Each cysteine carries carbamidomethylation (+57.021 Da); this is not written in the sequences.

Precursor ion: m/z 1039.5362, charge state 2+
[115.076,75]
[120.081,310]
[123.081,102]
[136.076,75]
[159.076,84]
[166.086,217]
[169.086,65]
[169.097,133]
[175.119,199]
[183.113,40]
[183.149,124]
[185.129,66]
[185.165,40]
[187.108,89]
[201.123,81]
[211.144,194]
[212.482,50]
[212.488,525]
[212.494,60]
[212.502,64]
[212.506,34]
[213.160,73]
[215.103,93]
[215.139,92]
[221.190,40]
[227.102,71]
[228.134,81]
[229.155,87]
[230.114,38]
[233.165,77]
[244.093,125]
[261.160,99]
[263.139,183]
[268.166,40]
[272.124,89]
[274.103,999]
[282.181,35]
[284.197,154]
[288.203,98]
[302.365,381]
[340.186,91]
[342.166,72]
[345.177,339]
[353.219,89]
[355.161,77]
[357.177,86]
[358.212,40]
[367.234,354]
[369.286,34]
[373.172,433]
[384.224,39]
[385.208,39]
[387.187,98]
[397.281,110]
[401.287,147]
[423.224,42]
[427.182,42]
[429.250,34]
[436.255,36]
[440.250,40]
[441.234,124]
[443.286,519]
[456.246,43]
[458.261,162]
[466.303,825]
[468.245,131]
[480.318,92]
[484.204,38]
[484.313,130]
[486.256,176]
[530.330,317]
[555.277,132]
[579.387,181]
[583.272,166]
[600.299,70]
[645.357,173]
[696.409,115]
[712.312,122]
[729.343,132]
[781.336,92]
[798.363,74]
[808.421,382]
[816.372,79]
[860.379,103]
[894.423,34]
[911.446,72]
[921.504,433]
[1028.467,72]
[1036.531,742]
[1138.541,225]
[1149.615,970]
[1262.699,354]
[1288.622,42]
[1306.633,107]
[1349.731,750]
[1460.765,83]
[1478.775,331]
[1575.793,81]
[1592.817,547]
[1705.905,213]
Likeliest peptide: TGDVLNESILDLYDEILR
Probability: 0.50
Next best: TGDVLNESILDLYDELLR (0.50)
The I/L forms fit the peaks equally well.
Measured neutral mass: 2077.058 Da
Fragment matches under the best match:
y1 +R 175.119
y2 +L 288.203
y3 +I 401.287
y4 +E 530.330
y5 +D 645.357
y6 +Y 808.421
y7 +L 921.504
y8 +D 1036.531
y9 +L 1149.615
y10 +I 1262.699
y11 +S 1349.731
y12 +E 1478.775
y13 +N 1592.817
y14 +L 1705.905
b2 +TG 159.076
b3 +D 274.103
b4 +V 373.172
b5 +L 486.256
b6 +N 600.299
b7 +E 729.343
b8 +S 816.372
y12-H2O 1460.765
y13-NH3 1575.793
b4-H2O 355.161
b5-H2O 468.245
b6-NH3 583.272
b7-NH3 712.312
b8-H2O 798.363
b9-H2O 911.446
a4 345.177
a5 458.261
internal SI-H2O 183.113
internal VL-CO 185.165
internal DV-CO 187.108
internal SI 201.123
internal VL 213.160
internal DV 215.103
internal LN 228.134
internal NE 244.093
internal GDV 272.124
internal LNE 357.177
internal GDVL 385.208
internal VLNE 456.246
imm Y 136.076

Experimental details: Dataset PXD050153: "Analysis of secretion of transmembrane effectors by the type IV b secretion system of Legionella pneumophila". The biological material was derived from Legionella pneumophila. Proteolytic enzyme: trypsin. Precursors were fragmented using HCD; instrument: Q Exactive.